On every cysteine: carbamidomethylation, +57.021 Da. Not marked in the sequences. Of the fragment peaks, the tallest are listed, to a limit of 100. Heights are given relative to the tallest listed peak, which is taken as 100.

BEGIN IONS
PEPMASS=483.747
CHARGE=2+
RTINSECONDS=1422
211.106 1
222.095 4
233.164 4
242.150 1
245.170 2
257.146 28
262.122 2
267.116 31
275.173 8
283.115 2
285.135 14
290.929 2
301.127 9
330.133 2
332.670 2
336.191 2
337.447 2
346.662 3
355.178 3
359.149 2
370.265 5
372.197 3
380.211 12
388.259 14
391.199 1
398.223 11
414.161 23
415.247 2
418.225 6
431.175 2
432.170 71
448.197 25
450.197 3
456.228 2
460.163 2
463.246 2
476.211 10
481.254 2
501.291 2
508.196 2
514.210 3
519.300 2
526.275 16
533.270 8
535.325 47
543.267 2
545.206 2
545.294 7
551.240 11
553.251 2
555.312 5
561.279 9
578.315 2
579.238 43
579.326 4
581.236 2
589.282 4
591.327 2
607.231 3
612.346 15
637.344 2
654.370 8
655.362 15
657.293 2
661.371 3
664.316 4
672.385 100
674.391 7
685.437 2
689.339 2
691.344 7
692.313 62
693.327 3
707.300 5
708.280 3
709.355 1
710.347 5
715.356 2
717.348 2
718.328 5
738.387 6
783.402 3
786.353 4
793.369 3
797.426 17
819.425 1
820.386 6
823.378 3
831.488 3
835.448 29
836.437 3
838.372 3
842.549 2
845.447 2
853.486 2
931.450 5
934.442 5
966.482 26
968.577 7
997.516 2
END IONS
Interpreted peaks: {"y2 +QK": 275.173, "y3 +L": 388.259, "y4 +F": 535.325, "y5 +H": 672.385, "y6 +Y": 835.448, "y6 2+": 418.225, "b3 +MYH": 432.170, "b4 +F": 579.238, "b5 +L": 692.313, "b5 2+": 346.662, "b6 +Q": 820.386, "y5-NH3": 655.362, "b3-H2O": 414.161, "a2": 267.116, "parent": 966.482, "int(LQ)": 242.150, "int(HF)": 285.135, "int(YHF)": 448.197, "int(HFLQ)": 526.275, "int(YHFL)": 561.279}
Peptide matches: {"MYHFLQK": "99%"}
PTMs: none | Chemical formula: C46H67N11O10S | Explained intensity: 62% | Backbone bonds with an ion: 6 of 6 | Precursor neutral mass: 965.479 Da

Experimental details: Sample species: Flavobacterium johnsoniae. The proteins underwent trypsin digestion. MS/MS acquired on timsTOF Pro.